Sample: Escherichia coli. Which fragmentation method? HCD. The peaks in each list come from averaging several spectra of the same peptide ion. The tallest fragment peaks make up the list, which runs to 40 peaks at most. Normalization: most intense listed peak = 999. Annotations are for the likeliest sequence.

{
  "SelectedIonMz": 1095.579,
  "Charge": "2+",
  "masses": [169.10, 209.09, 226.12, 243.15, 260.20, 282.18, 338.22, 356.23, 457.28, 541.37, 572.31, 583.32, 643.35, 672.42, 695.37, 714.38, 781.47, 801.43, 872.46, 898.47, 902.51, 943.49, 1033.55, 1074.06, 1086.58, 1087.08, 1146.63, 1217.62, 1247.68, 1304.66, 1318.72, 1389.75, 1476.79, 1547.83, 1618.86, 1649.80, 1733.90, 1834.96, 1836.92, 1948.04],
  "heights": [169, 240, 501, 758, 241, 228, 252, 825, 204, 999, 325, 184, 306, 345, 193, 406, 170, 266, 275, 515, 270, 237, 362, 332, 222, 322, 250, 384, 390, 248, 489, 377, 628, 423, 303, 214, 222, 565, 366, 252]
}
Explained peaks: y2 +IK at 260.20 | y5 +PAI at 541.37 | y6 +M at 672.42 | y8 +TE at 902.51 | y9 +M at 1033.55 | y10 +L at 1146.63 | y11 +T at 1247.68 | y12 +A at 1318.72 | y14 +SA at 1476.79 | y15 +A at 1547.83 | y16 +A at 1618.86 | y17 +D at 1733.90 | y18 +T at 1834.96 | y19 +I at 1948.04 | b2 +NK at 243.15 | b3 +I at 356.23 | b4 +T at 457.28 | b5 +D at 572.31 | b6 +A at 643.35 | b7 +A at 714.38 | b9 +SA at 872.46 | b10 +A at 943.49 | b16 at 1649.80 | b2-17 at 226.12 | b3-18 at 338.22 | prec-18^2 at 1086.58 | prec-17^2 at 1087.08 | internal PA at 169.10 | internal PAI at 282.18
Match: NKITDAASAATLMTEMPAIIK [confident]
Modified residues: none; Chemical formula: C94H164N24O31S2; Bond coverage: 14 of 20; Order not shown by the fragments: N1-K2, S8-A9, T14-E15, P17-I19, I20-K21